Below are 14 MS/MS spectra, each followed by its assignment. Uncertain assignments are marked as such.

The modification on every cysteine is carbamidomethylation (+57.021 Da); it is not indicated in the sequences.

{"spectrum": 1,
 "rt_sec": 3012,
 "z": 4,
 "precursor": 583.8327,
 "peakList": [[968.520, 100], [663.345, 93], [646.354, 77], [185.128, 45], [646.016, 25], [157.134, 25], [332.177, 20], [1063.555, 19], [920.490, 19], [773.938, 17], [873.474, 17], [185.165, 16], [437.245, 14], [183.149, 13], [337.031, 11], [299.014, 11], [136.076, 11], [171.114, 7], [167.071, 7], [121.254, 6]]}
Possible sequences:
1. LAVLPYELRFKEPLPEYVR (confidence 90%)
Chemical formula: C112H174N26O28 | Calculated monoisotopic mass: 2331.2991 Da | Intensity explained: 65% | Species: Homo sapiens
Matched peaks: 968.520 is y15^2, 663.345 is y5, 185.128 is b2, 646.016 is y15^3, 157.134 is a2, 332.177 is y5^2, 773.938 is y12^2, 873.474 is y7, 136.076 is immonium Y, 171.114 is internal AV

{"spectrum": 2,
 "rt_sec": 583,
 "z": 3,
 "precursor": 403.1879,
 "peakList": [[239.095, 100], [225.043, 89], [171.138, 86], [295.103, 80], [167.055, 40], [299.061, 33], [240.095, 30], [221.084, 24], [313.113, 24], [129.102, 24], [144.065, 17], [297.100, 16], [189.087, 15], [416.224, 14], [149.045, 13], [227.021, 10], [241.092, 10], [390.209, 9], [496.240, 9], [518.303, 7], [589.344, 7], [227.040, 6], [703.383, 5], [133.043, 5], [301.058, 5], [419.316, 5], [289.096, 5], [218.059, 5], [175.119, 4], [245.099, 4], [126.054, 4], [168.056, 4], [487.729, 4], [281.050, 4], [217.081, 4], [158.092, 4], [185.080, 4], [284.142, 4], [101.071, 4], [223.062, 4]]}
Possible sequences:
1. DTCGANAKQSR (confidence 90%)
Chemical formula: C45H78N18O19S | Calculated monoisotopic mass: 1206.5411 Da | Intensity explained: 12% | Species: Homo sapiens
Matched peaks: 189.087 is a2, 416.224 is y8^2, 390.209 is y3, 496.240 is y9^2, 518.303 is y4, 589.344 is y5, 703.383 is y6, 133.043 is immonium C(cam), 175.119 is y1, 487.729 is y9-NH3^2, 217.081 is b2, 158.092 is y1-NH3, 101.071 is immonium Q

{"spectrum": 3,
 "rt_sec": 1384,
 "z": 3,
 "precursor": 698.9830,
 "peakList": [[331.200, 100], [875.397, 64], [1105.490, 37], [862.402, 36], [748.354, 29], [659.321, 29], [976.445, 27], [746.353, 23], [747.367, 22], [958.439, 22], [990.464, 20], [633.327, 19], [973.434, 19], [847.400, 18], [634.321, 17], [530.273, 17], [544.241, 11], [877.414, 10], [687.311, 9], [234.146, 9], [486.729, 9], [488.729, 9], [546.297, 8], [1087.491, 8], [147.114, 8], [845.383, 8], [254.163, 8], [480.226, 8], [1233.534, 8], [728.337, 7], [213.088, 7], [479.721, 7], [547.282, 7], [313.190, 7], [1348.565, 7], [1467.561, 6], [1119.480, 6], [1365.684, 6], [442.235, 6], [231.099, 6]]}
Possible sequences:
1. RPFEESETEQNN(deam)SSQPSK (confidence 50%)
2. RPFEESETEQN(deam)NSSQPSK (confidence 40%)
3. RPFEESETEQNNSSQ(deam)PSK (confidence 10%)
The doubt is over which residue is modified.
Species: Homo sapiens
Matched peaks, assuming the first: 331.200 is y3, 875.397 is b7, 1105.490 is b9, 862.402 is y8, 748.354 is y7, 659.321 is b5, 976.445 is b8, 746.353 is b6, 958.439 is b8-H2O, 990.464 is y9, 633.327 is y6, 973.434 is y9-NH3, 847.400 is a7, 530.273 is b4, 544.241 is b9-H2O^2, 234.146 is y2, 486.729 is y9-H2O^2, 488.729 is b8^2, 546.297 is y5, 1087.491 is b9-H2O, 147.114 is y1, 254.163 is b2, 480.226 is b8-H2O^2 isotope, 1233.534 is b10, 728.337 is b6-H2O, 213.088 is internal ET-H2O, 479.721 is b8-H2O^2, 313.190 is y3-H2O, 442.235 is y4-NH3, 231.099 is internal ET

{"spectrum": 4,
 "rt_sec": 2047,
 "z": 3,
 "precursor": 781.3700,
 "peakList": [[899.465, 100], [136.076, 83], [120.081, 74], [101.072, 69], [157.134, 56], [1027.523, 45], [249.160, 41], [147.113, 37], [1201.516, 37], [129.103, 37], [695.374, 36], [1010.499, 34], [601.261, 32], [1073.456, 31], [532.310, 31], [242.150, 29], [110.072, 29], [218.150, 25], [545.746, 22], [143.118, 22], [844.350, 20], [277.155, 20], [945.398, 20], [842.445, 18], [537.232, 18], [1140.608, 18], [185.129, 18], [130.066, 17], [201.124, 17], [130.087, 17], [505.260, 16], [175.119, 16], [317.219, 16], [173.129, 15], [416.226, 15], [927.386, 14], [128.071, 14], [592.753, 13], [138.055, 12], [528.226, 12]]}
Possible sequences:
1. IYEDHDATQQLQGFYSQVAK via the M+1 peak (confidence 90%)
Chemical formula: C104H153N27O35 | Calculated monoisotopic mass: 2340.1022 Da | Intensity explained: 83% | Species: Homo sapiens
Matched peaks: 899.465 is y8, 136.076 is immonium Y, 120.081 is immonium F, 101.072 is immonium Q, 1027.523 is y9, 249.160 is a2, 147.113 is y1, 1201.516 is b10, 129.103 is y1-H2O, 695.374 is y6, 1010.499 is y9-NH3, 601.261 is b10^2, 1073.456 is b9, 532.310 is y5, 242.150 is internal QL, 110.072 is immonium H, 218.150 is y2, 844.350 is b7, 277.155 is b2, 945.398 is b8, 842.445 is y7, 537.232 is b9^2, 1140.608 is y10, 201.124 is y2-NH3, 130.087 is y1-NH3, 505.260 is y9-H2O^2, 317.219 is y3, 927.386 is b8-H2O, 592.753 is b10-NH3^2, 528.226 is b9-H2O^2

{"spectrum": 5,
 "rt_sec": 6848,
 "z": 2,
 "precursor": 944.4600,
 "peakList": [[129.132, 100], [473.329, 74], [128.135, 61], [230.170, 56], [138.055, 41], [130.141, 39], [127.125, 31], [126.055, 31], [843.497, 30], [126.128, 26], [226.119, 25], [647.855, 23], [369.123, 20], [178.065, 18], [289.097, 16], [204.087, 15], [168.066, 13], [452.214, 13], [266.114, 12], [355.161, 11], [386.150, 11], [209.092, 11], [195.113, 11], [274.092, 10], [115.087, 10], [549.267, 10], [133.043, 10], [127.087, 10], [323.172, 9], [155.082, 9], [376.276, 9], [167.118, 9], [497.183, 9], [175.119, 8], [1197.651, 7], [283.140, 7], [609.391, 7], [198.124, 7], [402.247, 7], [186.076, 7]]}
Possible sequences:
1. (pyro)-QPCQPPPQEPCIPKTK (confidence 90%)
Chemical formula: C82H130N22O25S2 | Calculated monoisotopic mass: 1886.9019 Da | Intensity explained: 10%
Matched peaks: 647.855 is y11^2, 369.123 is b3, 209.092 is b2, 133.043 is immonium C(cam), 497.183 is b4, 1197.651 is y10

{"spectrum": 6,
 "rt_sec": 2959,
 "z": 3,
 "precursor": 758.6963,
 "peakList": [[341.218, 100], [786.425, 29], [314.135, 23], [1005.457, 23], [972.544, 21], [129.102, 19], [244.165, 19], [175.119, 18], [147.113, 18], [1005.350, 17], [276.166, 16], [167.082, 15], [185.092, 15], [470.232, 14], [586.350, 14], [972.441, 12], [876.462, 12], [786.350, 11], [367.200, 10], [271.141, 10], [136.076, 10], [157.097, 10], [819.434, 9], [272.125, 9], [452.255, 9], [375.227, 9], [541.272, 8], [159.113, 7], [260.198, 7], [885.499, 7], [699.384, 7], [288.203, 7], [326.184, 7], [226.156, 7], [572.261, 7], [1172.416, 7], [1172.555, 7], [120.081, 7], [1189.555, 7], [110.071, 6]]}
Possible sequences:
1. METTHSFGN(deam)PSISVSTQQPPK (confidence 30%)
2. METTHSFGNPSISVSTQ(deam)QPPK (confidence 15%)
3. METTHSFGNPSISVSTQQ(deam)PPK (confidence 15%)
4. another sequence or form (confidence 40%)
The doubt is over which residue is modified.
Matched peaks, assuming the first: 341.218 is y3, 129.102 is y1-H2O, 244.165 is y2, 147.113 is y1, 452.255 is y4-NH3, 226.156 is y2-H2O, 120.081 is immonium F, 110.071 is immonium H

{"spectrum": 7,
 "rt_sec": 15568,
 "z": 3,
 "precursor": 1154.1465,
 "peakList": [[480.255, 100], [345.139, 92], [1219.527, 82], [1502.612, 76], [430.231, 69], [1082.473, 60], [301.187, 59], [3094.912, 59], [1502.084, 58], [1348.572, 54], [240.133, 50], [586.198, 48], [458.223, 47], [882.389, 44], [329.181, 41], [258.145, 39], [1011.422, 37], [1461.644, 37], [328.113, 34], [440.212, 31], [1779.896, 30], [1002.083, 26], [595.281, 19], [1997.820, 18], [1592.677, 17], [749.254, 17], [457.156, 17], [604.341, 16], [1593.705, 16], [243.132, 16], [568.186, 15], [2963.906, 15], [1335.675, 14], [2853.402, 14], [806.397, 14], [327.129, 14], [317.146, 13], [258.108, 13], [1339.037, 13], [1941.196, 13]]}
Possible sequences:
1. LSGAEPDDEEYQEFEEMLEHAESAQ(deam)DFASR (confidence 90%)
Chemical formula: C146H210N36O60S | Calculated monoisotopic mass: 3459.4209 Da | Intensity explained: 76% | Species: Homo sapiens
Matched peaks: 480.255 is y4, 345.139 is internal SGAE, 1219.527 is y11, 430.231 is a5, 1082.473 is y10, 301.187 is a4, 1502.084 is y25^2, 1348.572 is y12, 240.133 is b3-H2O, 586.198 is internal PDDEE, 458.223 is b5, 882.389 is y8, 329.181 is b4, 258.145 is b3, 1011.422 is y9, 1461.644 is y13, 328.113 is internal PDD, 440.212 is b5-H2O, 595.281 is y5, 1997.820 is y17, 1592.677 is y14, 749.254 is internal PDDEEY, 457.156 is internal EPDD, 243.132 is internal LE, 258.108 is internal QE

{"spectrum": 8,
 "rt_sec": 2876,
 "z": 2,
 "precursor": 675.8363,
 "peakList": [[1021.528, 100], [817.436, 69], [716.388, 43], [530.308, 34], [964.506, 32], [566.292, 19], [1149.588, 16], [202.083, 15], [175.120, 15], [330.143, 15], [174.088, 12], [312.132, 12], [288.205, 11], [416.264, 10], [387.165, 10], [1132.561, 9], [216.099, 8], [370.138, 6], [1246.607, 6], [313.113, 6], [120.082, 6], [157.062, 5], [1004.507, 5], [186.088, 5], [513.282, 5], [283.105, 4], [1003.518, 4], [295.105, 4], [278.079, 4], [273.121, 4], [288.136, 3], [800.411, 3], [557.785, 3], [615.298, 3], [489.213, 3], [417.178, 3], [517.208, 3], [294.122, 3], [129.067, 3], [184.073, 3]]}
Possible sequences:
1. NSQGFTWNQLR (confidence 99%)
Chemical formula: C59H87N19O18 | Calculated monoisotopic mass: 1349.6476 Da | Intensity explained: 92% | Species: Homo sapiens
Matched peaks: 1021.528 is y8, 817.436 is y6, 716.388 is y5, 530.308 is y4, 964.506 is y7, 566.292 is y9-H2O^2, 1149.588 is y9, 202.083 is b2, 175.120 is y1, 330.143 is b3, 174.088 is a2, 312.132 is b3-H2O, 288.205 is y2, 416.264 is y3, 387.165 is b4, 1132.561 is y9-NH3, 216.099 is internal SQ, 370.138 is b4-NH3, 313.113 is b3-NH3, 120.082 is immonium F, 1004.507 is y8-NH3, 186.088 is internal QG, 513.282 is y4-NH3, 1003.518 is y8-H2O, 273.121 is internal SQG, 288.136 is internal TW, 800.411 is y6-NH3, 517.208 is b5-NH3, 184.073 is b2-H2O

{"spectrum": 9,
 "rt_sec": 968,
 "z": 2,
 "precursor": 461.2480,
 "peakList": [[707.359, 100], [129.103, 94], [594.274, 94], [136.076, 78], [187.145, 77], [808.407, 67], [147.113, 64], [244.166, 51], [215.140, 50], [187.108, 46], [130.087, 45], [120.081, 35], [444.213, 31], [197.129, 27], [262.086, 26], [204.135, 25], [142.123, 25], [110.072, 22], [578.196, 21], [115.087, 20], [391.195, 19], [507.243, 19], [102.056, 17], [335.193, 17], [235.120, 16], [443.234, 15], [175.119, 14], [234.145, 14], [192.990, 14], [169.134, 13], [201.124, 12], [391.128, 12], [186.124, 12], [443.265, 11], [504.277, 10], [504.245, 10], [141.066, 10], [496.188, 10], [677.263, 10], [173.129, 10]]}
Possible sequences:
1. ITLSGTN(deam)SK (confidence 98%)
Chemical formula: C38H68N10O16 | Calculated monoisotopic mass: 920.4815 Da | Intensity explained: 53% | Species: Homo sapiens
Matched peaks: 707.359 is y7, 129.103 is y1-H2O, 594.274 is y6, 187.145 is a2, 808.407 is y8, 147.113 is y1, 215.140 is b2, 130.087 is y1-NH3, 197.129 is b2-H2O, 507.243 is y5, 234.145 is y2, 201.124 is internal LS, 173.129 is internal LS-CO

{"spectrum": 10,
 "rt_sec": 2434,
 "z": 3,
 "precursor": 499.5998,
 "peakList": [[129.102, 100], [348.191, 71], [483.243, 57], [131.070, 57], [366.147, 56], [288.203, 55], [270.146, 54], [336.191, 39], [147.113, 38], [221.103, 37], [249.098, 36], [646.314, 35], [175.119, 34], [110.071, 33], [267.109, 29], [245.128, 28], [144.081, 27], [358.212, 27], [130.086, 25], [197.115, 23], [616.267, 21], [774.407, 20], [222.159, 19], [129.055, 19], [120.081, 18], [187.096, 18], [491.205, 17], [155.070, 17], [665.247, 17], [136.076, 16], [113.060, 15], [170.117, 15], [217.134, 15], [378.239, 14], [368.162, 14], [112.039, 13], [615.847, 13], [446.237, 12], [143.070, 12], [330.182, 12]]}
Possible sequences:
1. EHPFLVKGGEDLR (confidence 90%)
Chemical formula: C67H105N19O20 | Calculated monoisotopic mass: 1495.7783 Da | Intensity explained: 27% | Species: Homo sapiens
Matched peaks: 288.203 is y2, 249.098 is b2-H2O, 646.314 is y6, 175.119 is y1, 110.071 is immonium H, 267.109 is b2, 358.212 is internal PFL, 774.407 is y7, 120.081 is immonium F, 615.847 is y11^2, 446.237 is b8-NH3^2

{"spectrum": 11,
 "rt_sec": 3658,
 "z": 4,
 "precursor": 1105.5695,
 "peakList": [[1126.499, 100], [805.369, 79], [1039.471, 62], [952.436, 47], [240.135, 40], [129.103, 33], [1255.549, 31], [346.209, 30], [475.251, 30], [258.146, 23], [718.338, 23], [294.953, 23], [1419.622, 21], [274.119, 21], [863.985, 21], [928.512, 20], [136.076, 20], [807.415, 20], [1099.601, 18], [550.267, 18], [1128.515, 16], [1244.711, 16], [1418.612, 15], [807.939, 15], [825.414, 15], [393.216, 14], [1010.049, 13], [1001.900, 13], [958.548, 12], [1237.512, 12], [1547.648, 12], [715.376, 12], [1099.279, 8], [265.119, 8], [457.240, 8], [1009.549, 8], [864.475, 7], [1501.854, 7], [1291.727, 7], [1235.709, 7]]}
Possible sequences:
1. GTVYFKEGKYKQALLQYKKIVSWLEYESSFSNEEAQK (confidence 90%)
Chemical formula: C205H308N48O61 | Calculated monoisotopic mass: 4418.2475 Da | Intensity explained: 78% | Species: Homo sapiens
Matched peaks: 1126.499 is y10, 805.369 is y7, 1039.471 is y9, 952.436 is y8, 240.135 is b3-H2O, 129.103 is y1-H2O, 1255.549 is y11, 346.209 is y3, 475.251 is y4, 258.146 is b3, 718.338 is y6, 1419.622 is y12 isotope, 274.119 is internal SW, 863.985 is b15^2, 136.076 is immonium Y, 807.415 is b7-H2O, 550.267 is b5-H2O, 1418.612 is y12, 825.414 is b7, 1010.049 is b17^2 isotope, 1547.648 is y13, 715.376 is b12^2, 457.240 is y4-H2O, 1009.549 is b17^2

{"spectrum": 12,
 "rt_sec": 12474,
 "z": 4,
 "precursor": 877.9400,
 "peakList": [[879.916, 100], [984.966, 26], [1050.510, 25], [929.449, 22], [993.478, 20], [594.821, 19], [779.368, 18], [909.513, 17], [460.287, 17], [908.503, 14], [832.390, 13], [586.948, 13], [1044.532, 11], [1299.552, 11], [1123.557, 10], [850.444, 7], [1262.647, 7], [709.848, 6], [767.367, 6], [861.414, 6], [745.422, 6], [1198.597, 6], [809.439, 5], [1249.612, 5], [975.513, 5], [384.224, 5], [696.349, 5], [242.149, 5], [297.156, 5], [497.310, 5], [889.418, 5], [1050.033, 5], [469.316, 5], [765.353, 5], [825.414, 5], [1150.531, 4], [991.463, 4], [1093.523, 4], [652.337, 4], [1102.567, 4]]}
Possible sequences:
1. VLPAQATEYAFAFIQVPQDDDARTDAVDSVVR via the M+1 peak (confidence 90%)
Chemical formula: C155H239N41O52 | Calculated monoisotopic mass: 3506.7318 Da | Intensity explained: 60% | Species: Homo sapiens
Matched peaks: 879.916 is y16^2, 984.966 is y18-NH3^2, 929.449 is y17^2, 993.478 is y18^2, 594.821 is y11^2, 460.287 is y4, 586.948 is y16^3, 1044.532 is b10, 1123.557 is y20^2, 1262.647 is b12, 709.848 is y13^2, 767.367 is y14^2, 745.422 is y7, 242.149 is internal IQ, 297.156 is internal PAQ, 1050.033 is y19^2, 652.337 is y12^2

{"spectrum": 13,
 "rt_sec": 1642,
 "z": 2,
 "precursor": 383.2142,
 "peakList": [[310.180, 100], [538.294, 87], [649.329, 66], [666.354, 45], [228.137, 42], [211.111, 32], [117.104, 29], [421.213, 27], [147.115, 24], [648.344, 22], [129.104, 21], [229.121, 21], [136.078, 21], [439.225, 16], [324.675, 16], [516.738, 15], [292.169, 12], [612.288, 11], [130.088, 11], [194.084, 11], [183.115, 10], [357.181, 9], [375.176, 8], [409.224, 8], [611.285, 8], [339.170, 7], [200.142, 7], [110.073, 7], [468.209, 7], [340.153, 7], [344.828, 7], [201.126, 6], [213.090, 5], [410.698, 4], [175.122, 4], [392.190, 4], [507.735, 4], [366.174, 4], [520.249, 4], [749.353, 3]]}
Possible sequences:
1. VQVEYK (confidence 99%)
Chemical formula: C35H56N8O11 | Calculated monoisotopic mass: 764.4069 Da | Intensity explained: 80%
Matched peaks: 310.180 is y2, 538.294 is y4, 649.329 is y5-NH3, 666.354 is y5, 228.137 is b2, 211.111 is b2-NH3, 421.213 is y3-H2O, 147.115 is y1, 648.344 is y5-H2O, 129.104 is y1-H2O, 229.121 is internal VE, 136.078 is immonium Y, 439.225 is y3, 324.675 is y5-H2O^2, 292.169 is y2-H2O, 130.088 is y1-NH3, 357.181 is internal QVE, 339.170 is internal QVE-H2O, 200.142 is a2, 201.126 is internal VE-CO, 392.190 is internal VEY, 520.249 is internal QVEY

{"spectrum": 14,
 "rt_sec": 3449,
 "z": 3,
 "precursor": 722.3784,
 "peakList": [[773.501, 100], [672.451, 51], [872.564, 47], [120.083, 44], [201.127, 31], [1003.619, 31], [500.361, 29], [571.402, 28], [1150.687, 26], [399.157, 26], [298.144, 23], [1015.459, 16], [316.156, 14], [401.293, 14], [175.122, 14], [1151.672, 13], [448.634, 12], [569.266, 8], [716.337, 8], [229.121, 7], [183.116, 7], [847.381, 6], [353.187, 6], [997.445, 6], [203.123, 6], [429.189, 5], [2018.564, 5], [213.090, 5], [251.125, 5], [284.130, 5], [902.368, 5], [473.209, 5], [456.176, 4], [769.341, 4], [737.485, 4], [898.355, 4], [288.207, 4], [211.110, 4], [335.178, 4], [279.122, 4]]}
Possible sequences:
1. EVSMPDADGLFMVTTAVIIR (confidence 90%)
Chemical formula: C95H157N23O30S2 | Calculated monoisotopic mass: 2164.0908 Da | Intensity explained: 87%
Matched peaks: 773.501 is y7, 672.451 is y6, 872.564 is y8, 120.083 is immonium F, 201.127 is a2, 1003.619 is y9, 500.361 is y4, 571.402 is y5, 1150.687 is y10, 399.157 is internal PDAD, 298.144 is b3-H2O, 1015.459 is b10, 316.156 is b3, 401.293 is y3, 175.122 is y1, 569.266 is internal PDADGL, 229.121 is b2, 997.445 is b10-H2O, 429.189 is b4-H2O, 213.090 is internal PD, 251.125 is internal FM-CO, 284.130 is internal PDA, 902.368 is b9, 456.176 is internal PDADG, 288.207 is y2, 211.110 is b2-H2O, 279.122 is internal FM

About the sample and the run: Material from Homo sapiens was analysed. Digestion of the proteins employed trypsin. Fragmented using HCD.